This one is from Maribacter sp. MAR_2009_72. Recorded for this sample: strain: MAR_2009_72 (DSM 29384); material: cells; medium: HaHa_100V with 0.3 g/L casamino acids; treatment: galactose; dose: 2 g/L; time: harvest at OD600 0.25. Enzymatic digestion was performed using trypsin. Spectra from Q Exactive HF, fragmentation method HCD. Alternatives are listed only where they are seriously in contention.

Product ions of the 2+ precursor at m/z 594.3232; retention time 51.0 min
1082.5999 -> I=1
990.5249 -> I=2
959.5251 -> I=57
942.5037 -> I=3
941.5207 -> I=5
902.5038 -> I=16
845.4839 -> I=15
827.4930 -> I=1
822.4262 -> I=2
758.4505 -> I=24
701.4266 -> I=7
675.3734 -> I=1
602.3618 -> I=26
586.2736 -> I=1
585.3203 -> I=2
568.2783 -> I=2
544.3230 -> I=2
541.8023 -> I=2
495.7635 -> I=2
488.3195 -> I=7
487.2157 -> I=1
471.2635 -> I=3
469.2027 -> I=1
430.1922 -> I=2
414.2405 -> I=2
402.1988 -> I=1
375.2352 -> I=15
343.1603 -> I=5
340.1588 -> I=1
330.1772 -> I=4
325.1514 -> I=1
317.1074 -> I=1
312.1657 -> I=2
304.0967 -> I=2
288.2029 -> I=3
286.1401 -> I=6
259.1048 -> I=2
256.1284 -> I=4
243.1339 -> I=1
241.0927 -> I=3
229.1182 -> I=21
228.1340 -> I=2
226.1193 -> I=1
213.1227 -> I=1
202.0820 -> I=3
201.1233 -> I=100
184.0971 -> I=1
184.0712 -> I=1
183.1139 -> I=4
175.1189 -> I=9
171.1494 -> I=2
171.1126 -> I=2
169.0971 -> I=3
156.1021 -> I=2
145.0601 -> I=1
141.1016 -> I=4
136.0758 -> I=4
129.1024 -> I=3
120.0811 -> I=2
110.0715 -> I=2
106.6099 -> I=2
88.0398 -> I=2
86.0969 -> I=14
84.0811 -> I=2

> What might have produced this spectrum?
DLGGSGVNISLR, 0.99

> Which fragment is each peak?
ion	m/z
y1	175.1189
y2	288.2029
y3	375.2352
y4	488.3195
y5	602.3618
y6	701.4266
y7	758.4505
y8	845.4839
y9	902.5038
y10	959.5251
b2	229.1182
b3	286.1401
b4	343.1603
b5	430.1922
b6	487.2157
y8-H2O(2+)	414.2405
y10-H2O	941.5207
y10-NH3	942.5037
y10-H2O(2+)	471.2635
b4-H2O	325.1514
b6-H2O	469.2027
b7-H2O	568.2783
a1	88.0398
a2	201.1233
a5	402.1988
p-H2O(2+)	585.3203
internal GS	145.0601
internal LG	171.1126
internal GGS-H2O	184.0712
internal GGS	202.0820
internal NI	228.1340
internal GGSG	259.1048
imm. L/I	86.0969